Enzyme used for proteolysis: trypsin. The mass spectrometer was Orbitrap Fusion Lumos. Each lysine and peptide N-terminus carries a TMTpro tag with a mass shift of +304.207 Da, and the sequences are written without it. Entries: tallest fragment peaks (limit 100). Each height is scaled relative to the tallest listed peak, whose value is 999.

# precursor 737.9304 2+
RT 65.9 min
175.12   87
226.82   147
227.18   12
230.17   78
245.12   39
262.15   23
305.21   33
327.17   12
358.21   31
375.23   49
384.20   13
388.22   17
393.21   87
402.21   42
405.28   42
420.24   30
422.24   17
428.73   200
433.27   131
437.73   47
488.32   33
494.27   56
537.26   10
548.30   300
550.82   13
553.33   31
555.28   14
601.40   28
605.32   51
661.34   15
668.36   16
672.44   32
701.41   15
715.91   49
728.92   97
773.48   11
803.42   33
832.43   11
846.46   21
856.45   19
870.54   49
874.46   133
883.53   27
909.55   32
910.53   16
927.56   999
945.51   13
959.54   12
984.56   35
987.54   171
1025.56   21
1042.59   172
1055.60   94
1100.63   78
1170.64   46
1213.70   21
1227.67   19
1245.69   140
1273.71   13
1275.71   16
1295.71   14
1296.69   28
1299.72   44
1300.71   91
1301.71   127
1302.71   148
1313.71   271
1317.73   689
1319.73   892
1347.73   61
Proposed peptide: QDGPTALILSR
Assignment confidence: almost certain
Calculated mass: 1473.8476 Da
Error: -0.9 ppm
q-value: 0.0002
Precursor neutral mass: 1473.846 Da
Order taken from the database: none
Interpreted peaks: [(175.12, "y(1)"), (262.15, "y(2)"), (375.23, "y(3)"), (488.32, "y(4)"), (601.40, "y(5)"), (672.44, "y(6)"), (773.48, "y(7)"), (870.54, "y(8)"), (927.56, "y(9)"), (1042.59, "y(10)"), (433.27, "b(1)"), (548.30, "b(2)"), (605.32, "b(3)"), (803.42, "b(5)"), (874.46, "b(6)"), (987.54, "b(7)"), (1100.63, "b(8)"), (1213.70, "b(9)"), (245.12, "y(2)-NH3"), (358.21, "y(3)-NH3"), (909.55, "y(9)-H2O"), (910.53, "y(9)-NH3"), (1025.56, "y(10)-NH3"), (856.45, "b(6)-H2O"), (405.28, "a(1)"), (846.46, "a(6)"), (728.92, "precursor-H2O++"), (227.18, "int. LI"), (327.17, "int. GPTA"), (305.21, "whole tag")]